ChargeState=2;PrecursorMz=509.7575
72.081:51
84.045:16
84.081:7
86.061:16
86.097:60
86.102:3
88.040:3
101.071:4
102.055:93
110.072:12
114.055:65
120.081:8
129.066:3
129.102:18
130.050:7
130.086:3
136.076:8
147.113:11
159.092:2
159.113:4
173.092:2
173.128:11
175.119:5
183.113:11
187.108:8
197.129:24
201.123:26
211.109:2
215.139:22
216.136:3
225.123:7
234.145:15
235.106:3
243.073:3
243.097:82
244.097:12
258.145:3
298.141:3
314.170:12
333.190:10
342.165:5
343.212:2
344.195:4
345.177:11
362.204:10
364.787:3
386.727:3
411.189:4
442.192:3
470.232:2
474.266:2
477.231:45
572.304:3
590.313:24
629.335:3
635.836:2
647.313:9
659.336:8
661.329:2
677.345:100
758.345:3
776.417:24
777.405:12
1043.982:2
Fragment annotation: {"y1 +K": 147.113, "y2 +S": 234.145, "y3 +Q": 362.204, "y4 +D": 477.231, "y5 +I": 590.313, "y6 +S": 677.345, "y7 +V": 776.417, "b1 +(ac)-A": 114.055, "b2 +E": 243.097, "b3 +V": 342.165, "y1-H2O": 129.102, "y1-NH3": 130.086, "y2-H2O": 216.136, "y3-H2O": 344.195, "y3-NH3": 345.177, "y5-H2O": 572.304, "y6-H2O": 659.336, "b4-H2O": 411.189, "a1": 86.061, "a3": 314.170, "internal VS-CO": 159.113, "internal SI-CO": 173.128, "internal SI-H2O": 183.113, "internal VS": 187.108, "internal SI": 201.123, "immonium V": 72.081, "immonium E-H2O": 84.045, "immonium K-NH3": 84.081, "immonium L/I": 86.097, "immonium D": 88.040, "immonium Q": 101.071, "immonium E": 102.055}
Best hit: (ac)-AEVSIDQSK
Match confidence: 0.99
Chemical formula: C42H71N11O18; Monoisotopic mass: 1017.4979 Da; Mass error: +2.5 ppm; From protein: Coiled-coil domain-containing protein 50 (CCDC50, Q8IVM0); Residues: 2-10; Organism: Homo sapiens; Order not shown by the fragments: none

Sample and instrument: Origin (species): Homo sapiens. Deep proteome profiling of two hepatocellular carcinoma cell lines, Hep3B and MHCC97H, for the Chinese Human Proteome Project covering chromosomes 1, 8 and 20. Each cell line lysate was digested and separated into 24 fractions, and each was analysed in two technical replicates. The sample: run type: fraction series; strain: Hep3B; material: cells; health: hepatocellular carcinoma; method: Q Exactive, data-dependent LC-MS/MS; fraction: fraction 16. The peptide ions were fragmented by HCD.